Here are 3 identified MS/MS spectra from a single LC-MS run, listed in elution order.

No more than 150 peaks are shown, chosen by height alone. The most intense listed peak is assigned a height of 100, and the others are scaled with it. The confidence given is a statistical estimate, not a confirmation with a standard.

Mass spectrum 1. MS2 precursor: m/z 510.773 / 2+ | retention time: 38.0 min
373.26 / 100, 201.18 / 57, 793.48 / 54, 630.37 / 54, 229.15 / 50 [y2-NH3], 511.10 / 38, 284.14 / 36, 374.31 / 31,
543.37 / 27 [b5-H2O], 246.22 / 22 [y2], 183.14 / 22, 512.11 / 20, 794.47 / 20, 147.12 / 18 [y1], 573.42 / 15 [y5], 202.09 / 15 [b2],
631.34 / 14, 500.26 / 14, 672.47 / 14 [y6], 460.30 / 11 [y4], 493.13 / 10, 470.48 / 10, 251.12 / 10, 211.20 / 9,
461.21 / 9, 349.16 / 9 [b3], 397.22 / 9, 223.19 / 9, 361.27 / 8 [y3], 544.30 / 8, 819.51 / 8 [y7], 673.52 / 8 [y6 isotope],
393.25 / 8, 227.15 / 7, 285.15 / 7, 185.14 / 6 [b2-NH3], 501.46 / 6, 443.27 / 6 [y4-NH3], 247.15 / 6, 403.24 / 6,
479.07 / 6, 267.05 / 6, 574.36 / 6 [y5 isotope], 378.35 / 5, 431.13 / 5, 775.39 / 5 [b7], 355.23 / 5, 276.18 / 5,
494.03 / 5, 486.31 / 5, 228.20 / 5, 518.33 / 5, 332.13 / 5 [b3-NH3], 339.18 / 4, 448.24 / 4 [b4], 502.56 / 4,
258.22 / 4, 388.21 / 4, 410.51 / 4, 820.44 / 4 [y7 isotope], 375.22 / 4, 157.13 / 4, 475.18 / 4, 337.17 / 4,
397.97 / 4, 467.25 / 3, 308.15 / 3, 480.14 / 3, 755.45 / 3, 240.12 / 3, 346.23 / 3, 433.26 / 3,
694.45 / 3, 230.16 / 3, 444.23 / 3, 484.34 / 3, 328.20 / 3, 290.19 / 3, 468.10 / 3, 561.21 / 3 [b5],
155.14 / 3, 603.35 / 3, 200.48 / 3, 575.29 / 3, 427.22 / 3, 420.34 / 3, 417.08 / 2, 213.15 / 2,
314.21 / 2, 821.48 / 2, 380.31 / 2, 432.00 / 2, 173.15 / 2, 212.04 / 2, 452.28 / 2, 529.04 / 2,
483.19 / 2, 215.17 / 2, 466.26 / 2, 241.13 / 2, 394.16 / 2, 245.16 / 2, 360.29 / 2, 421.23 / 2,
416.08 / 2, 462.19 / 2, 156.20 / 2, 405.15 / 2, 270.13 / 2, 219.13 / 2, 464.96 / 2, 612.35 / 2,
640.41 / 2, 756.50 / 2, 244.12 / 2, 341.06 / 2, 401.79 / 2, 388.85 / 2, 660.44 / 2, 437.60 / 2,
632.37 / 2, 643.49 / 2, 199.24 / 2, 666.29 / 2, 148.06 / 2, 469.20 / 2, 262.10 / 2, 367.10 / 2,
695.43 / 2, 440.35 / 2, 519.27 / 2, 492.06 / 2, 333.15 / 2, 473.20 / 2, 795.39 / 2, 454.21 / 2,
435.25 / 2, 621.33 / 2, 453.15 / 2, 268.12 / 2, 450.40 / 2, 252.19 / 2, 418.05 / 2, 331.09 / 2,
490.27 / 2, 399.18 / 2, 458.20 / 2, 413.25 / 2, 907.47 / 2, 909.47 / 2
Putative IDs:
#1 SNM(ox)VIVDVK (99%)
Monoisotopic mass: 1019.5321 Da
Bond coverage: 7 of 8
Neutral mass: 1019.531 Da
Residues whose order the peaks leave open: S1-N2

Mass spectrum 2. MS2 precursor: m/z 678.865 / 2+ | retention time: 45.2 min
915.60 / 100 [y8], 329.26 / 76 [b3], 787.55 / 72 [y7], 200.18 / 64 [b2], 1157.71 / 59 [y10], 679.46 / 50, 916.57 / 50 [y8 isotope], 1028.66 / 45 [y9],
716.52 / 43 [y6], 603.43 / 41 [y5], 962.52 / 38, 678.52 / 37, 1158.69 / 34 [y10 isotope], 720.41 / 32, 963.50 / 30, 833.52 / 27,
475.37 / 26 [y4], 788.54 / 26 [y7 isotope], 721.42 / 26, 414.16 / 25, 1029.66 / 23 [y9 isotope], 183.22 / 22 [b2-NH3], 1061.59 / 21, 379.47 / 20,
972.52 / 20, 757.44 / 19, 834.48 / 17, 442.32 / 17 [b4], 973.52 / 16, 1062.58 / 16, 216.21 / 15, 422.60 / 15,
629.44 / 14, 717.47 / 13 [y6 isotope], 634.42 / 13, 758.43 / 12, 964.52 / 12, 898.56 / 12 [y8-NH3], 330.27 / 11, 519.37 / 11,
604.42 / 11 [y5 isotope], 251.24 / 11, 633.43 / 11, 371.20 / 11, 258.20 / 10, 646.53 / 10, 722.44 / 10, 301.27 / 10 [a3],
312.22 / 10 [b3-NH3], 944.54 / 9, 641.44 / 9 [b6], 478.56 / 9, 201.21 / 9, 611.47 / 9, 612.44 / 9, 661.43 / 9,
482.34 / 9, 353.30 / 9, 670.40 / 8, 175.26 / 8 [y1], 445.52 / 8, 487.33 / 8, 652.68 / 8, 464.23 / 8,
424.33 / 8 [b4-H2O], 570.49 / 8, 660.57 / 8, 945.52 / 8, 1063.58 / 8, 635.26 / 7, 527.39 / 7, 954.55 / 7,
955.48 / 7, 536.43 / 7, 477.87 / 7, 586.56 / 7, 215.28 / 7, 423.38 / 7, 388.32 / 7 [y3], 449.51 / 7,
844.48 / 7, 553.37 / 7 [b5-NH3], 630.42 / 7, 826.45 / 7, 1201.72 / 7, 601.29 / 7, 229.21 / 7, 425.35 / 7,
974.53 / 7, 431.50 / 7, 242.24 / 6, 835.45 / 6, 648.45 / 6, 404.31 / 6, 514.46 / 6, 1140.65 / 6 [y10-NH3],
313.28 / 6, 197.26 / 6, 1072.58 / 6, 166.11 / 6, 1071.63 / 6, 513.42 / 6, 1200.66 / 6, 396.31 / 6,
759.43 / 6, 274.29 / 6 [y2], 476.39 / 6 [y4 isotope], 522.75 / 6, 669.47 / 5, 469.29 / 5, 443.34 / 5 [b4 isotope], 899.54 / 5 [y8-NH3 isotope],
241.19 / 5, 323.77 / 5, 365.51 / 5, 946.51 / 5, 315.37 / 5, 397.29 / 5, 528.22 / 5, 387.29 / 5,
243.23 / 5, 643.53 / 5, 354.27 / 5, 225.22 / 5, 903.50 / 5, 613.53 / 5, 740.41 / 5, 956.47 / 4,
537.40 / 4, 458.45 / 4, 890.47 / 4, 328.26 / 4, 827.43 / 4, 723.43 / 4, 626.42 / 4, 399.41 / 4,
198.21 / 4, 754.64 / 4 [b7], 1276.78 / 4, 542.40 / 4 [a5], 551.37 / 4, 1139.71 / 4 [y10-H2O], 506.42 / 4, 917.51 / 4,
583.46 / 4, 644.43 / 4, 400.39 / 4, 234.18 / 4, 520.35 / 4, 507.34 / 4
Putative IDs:
#1 AQQ(deam)IQALQSNVR (99%)
Monoisotopic mass: 1355.7157 Da
Bond coverage: 10 of 11
Neutral mass: 1355.715 Da
Residues whose order the peaks leave open: A1-Q2

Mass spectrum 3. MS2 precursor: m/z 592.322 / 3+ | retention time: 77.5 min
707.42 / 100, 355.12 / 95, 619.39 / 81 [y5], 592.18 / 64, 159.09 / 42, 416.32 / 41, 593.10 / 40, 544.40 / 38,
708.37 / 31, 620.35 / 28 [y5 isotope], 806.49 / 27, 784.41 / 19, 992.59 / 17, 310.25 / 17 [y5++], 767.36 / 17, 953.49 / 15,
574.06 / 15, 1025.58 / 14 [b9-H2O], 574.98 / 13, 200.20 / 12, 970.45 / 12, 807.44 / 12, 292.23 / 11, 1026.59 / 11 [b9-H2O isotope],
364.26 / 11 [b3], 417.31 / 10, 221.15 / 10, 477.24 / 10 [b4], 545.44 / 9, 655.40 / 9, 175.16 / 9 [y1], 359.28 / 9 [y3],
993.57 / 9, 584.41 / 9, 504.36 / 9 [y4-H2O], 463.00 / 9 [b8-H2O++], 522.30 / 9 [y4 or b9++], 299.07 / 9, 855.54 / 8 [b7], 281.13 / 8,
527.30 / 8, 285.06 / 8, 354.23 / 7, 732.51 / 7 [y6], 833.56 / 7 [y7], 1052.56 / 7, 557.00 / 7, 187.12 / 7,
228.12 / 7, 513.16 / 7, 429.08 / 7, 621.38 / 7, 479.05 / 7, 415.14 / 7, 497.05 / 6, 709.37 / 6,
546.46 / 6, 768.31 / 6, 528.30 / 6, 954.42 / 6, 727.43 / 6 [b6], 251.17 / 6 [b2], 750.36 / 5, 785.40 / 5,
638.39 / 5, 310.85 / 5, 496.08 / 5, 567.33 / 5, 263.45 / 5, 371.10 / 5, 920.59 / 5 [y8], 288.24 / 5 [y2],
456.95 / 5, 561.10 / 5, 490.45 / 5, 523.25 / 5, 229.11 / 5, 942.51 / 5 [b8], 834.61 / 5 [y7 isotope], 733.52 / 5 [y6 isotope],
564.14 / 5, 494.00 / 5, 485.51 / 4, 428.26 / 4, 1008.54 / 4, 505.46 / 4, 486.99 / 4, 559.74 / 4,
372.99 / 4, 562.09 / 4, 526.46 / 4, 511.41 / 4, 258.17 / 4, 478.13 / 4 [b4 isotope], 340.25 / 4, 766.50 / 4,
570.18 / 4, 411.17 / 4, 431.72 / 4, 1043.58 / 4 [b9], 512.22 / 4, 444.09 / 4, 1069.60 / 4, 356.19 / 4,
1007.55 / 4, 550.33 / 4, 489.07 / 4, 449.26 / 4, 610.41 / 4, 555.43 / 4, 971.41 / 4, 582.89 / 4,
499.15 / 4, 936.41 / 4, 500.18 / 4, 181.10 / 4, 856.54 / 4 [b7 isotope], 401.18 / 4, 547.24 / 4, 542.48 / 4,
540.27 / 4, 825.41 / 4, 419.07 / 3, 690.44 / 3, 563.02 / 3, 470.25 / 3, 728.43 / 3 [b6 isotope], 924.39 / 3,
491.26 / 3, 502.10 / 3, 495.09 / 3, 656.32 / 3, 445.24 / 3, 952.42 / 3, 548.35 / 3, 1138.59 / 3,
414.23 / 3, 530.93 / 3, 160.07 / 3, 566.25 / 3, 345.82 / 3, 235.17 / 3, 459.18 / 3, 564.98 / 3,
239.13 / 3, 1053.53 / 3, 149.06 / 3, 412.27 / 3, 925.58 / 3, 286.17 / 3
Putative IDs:
#1 IHLISM(diox)QSTIPYALR (90%)
Monoisotopic mass: 1773.9447 Da
Bond coverage: 11 of 14
Neutral mass: 1773.944 Da
Residues whose order the peaks leave open: I1-H2, S5-M6, P11-Y12

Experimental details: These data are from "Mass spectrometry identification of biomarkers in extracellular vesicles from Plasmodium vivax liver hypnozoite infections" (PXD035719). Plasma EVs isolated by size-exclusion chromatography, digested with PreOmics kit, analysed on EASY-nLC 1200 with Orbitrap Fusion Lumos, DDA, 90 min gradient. Experimental condition: material: plasma extracellular vesicles. The digest was prepared with trypsin. Spectra were recorded on Orbitrap Fusion Lumos using HCD fragmentation. Fragment tolerance: 0.5 m/z.